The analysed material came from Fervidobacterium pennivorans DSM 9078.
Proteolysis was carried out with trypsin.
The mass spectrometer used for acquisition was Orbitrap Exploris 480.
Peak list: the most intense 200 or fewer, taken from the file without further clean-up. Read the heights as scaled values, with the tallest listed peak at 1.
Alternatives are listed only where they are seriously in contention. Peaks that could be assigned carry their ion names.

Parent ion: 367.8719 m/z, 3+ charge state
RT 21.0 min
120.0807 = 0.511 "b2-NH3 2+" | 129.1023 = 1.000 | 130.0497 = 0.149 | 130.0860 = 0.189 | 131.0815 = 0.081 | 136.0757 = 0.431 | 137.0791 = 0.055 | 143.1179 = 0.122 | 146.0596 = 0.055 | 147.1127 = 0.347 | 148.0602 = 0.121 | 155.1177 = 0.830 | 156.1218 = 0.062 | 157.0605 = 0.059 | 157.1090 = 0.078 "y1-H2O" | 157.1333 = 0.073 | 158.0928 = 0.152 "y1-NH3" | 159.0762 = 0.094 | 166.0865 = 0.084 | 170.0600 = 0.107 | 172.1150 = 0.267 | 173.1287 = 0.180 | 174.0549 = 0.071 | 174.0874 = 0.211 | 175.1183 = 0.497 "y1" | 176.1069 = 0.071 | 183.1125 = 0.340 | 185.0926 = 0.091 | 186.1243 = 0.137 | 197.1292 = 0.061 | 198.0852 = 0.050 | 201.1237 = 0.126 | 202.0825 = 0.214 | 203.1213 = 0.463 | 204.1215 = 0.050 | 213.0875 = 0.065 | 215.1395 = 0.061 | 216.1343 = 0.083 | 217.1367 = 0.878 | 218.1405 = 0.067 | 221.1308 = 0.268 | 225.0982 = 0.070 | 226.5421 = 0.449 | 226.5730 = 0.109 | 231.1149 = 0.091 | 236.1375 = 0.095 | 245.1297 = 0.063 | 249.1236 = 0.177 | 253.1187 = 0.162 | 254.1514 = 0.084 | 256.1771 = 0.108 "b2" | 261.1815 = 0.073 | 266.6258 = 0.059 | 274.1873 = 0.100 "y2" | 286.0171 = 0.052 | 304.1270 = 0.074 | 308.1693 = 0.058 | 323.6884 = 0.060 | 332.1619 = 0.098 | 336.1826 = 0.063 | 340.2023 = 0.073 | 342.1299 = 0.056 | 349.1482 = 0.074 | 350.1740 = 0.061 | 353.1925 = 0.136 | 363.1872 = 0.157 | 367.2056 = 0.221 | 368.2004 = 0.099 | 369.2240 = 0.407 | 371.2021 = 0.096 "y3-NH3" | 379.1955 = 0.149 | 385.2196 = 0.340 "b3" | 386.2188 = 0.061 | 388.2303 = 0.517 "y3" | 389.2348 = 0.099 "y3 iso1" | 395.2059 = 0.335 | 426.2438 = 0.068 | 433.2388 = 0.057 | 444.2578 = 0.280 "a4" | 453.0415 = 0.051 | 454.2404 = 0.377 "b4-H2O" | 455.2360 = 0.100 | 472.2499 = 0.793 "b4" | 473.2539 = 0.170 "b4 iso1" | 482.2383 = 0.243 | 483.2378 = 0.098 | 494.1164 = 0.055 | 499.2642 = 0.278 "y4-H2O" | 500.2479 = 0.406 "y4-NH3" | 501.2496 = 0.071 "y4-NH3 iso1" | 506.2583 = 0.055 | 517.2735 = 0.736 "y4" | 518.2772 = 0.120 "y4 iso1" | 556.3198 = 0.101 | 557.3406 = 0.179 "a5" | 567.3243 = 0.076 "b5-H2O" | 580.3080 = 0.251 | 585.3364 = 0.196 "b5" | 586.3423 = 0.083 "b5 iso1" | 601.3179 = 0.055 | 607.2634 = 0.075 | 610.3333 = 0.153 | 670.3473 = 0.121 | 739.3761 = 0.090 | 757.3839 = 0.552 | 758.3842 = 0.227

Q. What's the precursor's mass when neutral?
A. 1100.594 Da, which is the difference m/z − 1.00728 multiplied by 3.

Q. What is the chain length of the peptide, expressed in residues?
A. A total of 9 residues.

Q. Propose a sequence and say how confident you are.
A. RVESLENVR
ID confidence: 99%
Other candidates: none